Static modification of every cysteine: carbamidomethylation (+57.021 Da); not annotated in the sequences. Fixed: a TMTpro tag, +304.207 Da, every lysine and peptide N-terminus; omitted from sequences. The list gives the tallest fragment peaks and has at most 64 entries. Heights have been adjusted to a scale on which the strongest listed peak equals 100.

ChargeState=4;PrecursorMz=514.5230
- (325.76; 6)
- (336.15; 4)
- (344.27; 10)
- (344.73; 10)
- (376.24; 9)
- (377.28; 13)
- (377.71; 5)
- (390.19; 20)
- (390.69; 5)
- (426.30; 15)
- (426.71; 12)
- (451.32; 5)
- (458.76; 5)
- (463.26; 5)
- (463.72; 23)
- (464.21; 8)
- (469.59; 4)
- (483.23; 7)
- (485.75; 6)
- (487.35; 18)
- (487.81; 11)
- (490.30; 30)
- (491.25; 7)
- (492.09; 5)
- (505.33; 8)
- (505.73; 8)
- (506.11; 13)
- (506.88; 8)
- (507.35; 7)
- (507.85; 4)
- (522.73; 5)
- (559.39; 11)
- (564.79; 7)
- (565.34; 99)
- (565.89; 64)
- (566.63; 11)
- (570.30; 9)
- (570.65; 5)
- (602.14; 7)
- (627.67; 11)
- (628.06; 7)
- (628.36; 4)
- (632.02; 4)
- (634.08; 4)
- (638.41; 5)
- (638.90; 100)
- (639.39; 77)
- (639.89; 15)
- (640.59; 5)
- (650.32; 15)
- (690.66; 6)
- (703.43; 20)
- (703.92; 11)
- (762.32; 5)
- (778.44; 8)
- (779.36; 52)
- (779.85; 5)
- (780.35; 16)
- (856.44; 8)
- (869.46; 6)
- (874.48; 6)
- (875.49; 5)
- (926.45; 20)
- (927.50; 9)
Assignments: 458.76 [y5++] | 487.35 [y6++ +G] | 565.34 [y8++ +VG] | 703.43 [y10++ +EF] | 376.24 [b1 +A] | 490.30 [b2 +N] | 650.32 [b3 +C] | 779.36 [b4 +E] | 926.45 [b5 +F] | 570.30 [b8++ +VGG] | 390.19 [y4++ or b4++] | 638.90 [y9++ or b9++] | 491.25 [b2 M+1] | 927.50 [b5 M+1]
Proposed peptide: ANCEFVGGHKGDR (confidence 99%)
Modifications: only the fixed ones
Chemical formula: C75[13C]14H141N23[15N]4O26S
Precursor error: +0.8 ppm
Explained intensity: 44%
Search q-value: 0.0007
Observed mass: 2054.063 Da

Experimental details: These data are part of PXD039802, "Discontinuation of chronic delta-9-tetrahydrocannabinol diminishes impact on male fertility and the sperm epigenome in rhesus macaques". Taxonomy: Macaca mulatta. Sample details: run type: fraction series; material: seminal fluid; mixed conditions: pre-THC, moderate THC, heavy THC and post-discontinuation samples plus pooled reference. Proteolysis was carried out with trypsin. The mass spectrometer was Orbitrap Fusion. Fragment tolerance: 0.5 m/z.